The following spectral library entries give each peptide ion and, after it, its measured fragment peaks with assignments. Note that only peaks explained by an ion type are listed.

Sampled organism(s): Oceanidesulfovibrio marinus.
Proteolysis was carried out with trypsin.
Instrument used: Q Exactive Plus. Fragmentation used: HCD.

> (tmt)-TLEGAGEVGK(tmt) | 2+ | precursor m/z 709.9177
230.170	100 [cleaved tag]
376.274	37 [y1]
573.342	30 [b3]
331.217	25 [b1]
433.296	24 [y2]
701.410	22 [precursor-H2O^2 13C]
846.488	21 [y7]
444.300	17 [b2]
532.364	16 [y3]
700.908	15 [precursor-H2O^2]
718.426	14 [y5]
1088.610	11 [y9]
887.467	11 [b7]
303.221	11 [a1]
975.526	11 [y8]
789.463	11 [y6]
Est. probability: 0.99

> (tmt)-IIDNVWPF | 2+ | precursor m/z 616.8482
263.138	100 [y2]
159.091	51 [W immonium]
784.475	48 [b5]
685.407	37 [b4]
756.480	16 [a5]
571.364	13 [b3]
120.081	11 [F immonium]
284.139	9 [internal WP]
970.553	8 [b6]
343.253	7 [b1]
942.558	5 [a6]
230.170	5 [cleaved tag]
256.144	5 [internal WP-CO]
456.337	4 [b2]
315.259	3 [a1]
166.086	3 [y1]
449.217	2 [y3]
Est. probability: 0.99

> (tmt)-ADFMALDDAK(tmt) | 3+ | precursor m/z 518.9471
765.379	100 [b5]
694.342	88 [b4]
447.312	83 [y2]
376.275	83 [y1]
563.301	68 [b3]
677.366	64 [y4]
562.339	56 [y3]
104.053	30 [M immonium]
230.170	29 [cleaved tag]
416.233	29 [b2]
737.384	12 [a5]
120.081	12 [F immonium]
666.347	12 [a4]
659.354	10 [y4-H2O]
790.450	9 [y5]
344.145	9 [internal LDD]
535.306	6 [a3]
300.155	6 [internal ALD]
Est. probability: 0.99

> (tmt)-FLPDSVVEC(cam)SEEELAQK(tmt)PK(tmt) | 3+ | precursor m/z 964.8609
473.328	100 [y2]
230.170	76 [cleaved tag]
490.322	66 [b2]
377.238	45 [b1]
376.275	36 [y1]
1202.127	34 [y17^2]
1210.625	28 [b17^2]
702.402	25 [b4]
1029.684	18 [y5]
987.569	18 [b7]
1096.086	17 [y15^2]
830.585	16 [y3]
888.504	15 [b6]
958.856	15 [precursor-H2O^3]
571.886	14 [y6^2]
515.344	13 [y5^2]
958.646	12 [y4]
1116.616	12 [b8]
479.825	12 [y4^2]
Est. probability: 0.99